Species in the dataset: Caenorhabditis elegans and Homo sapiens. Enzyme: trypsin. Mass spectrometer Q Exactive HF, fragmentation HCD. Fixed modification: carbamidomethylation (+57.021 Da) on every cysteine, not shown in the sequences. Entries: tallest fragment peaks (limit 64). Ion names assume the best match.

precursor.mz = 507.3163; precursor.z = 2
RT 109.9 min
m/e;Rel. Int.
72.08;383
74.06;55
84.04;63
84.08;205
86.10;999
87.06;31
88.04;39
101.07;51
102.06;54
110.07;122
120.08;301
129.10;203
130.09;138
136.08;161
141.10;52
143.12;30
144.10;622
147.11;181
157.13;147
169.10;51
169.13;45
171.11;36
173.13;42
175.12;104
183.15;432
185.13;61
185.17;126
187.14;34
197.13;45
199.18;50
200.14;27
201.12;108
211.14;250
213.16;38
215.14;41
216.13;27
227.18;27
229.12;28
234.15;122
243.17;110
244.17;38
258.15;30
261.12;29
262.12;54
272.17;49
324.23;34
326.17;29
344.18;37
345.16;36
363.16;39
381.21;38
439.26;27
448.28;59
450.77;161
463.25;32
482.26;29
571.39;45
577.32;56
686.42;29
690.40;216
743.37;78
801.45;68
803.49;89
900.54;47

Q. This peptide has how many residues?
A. A total of 9 residues.

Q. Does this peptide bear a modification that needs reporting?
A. No, nothing to report.

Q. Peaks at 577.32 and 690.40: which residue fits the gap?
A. It works out to 113.08, which fits leucine or isoleucine (L/I) (residue mass 113.08).

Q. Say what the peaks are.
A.
  147.11 y1 +K
  234.15 y2 +S
  448.28 y4 +TL
  577.32 y5 +E
  690.40 y6 +I
  803.49 y7 +I
  900.54 y8 +P
  450.77 y8++
  211.14 b2 +LP
  324.23 b3 +I
  129.10 y1-H2O
  130.09 y1-NH3
  216.13 y2-H2O
  183.15 a2
  173.13 internal LS-CO
  187.14 internal TL-CO
  197.13 internal TL-H2O
  199.18 internal II-CO
  201.12 internal LS
  215.14 internal TL
  227.18 internal II
  326.17 internal IET-H2O
  344.18 internal IET
  74.06 T immonium
  84.04 E-H2O immonium
  84.08 K-NH3 immonium
  86.10 L/I immonium
  102.06 E immonium

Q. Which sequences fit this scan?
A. LPIIETLSK (99%)

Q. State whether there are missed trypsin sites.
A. It has none.

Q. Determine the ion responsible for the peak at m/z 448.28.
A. m/z 448.28, ion y4, the last 4 residues (TLSK), charge 1+.